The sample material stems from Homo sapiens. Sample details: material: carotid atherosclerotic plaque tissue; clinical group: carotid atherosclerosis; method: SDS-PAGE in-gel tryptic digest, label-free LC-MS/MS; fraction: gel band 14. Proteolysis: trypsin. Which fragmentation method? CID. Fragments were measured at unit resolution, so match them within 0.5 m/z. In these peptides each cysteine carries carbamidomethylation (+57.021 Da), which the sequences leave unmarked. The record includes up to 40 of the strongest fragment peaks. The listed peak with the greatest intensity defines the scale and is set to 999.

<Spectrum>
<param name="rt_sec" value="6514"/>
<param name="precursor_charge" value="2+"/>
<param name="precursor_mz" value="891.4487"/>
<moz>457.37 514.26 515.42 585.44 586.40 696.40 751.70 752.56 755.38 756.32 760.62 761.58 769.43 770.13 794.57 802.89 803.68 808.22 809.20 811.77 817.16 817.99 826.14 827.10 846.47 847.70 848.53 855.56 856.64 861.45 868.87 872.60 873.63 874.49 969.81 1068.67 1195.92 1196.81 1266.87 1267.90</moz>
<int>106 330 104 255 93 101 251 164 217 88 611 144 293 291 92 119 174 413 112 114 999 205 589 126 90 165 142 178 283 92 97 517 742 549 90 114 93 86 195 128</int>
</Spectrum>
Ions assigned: 803.68 is y7, 1068.67 is y9, 826.14 is b14²⁺, 696.40 is b6-H2O
Sequence: EENVEIHQTLDQTLL - toss-up, 55% / something unlisted - toss-up, 45%
Precursor neutral mass: 1780.883 Da